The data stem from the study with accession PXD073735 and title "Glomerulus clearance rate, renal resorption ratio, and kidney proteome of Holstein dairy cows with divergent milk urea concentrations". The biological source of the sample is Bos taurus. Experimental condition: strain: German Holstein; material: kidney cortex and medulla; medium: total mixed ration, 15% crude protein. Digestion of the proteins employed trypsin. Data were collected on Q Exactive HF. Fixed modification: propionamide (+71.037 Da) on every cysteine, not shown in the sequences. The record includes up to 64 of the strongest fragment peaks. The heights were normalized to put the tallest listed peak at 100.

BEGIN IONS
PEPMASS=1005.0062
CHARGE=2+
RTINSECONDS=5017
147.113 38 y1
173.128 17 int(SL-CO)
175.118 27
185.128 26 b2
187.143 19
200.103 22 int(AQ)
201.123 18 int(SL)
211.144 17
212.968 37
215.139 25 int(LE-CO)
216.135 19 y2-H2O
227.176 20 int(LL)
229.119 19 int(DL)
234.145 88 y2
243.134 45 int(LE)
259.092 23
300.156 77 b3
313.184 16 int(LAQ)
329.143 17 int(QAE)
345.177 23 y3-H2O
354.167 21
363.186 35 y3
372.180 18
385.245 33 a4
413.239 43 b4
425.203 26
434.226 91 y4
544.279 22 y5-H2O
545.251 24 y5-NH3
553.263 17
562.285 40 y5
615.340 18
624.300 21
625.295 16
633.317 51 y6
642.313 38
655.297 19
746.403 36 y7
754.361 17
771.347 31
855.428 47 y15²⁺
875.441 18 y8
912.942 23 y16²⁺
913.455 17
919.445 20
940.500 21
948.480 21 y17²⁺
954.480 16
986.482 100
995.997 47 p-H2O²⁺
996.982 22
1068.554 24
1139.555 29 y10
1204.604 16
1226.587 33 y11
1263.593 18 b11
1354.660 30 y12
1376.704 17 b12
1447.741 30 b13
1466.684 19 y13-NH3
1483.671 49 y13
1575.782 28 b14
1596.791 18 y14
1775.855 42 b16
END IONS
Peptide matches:
- LADLLEQSLEELAQAESK and a sodium ion in place of a proton (+21.982 Da), position not fixed by the fragments	highly likely, 90%
Protein's organism: Bos taurus
Measured neutral mass: 2007.998 Da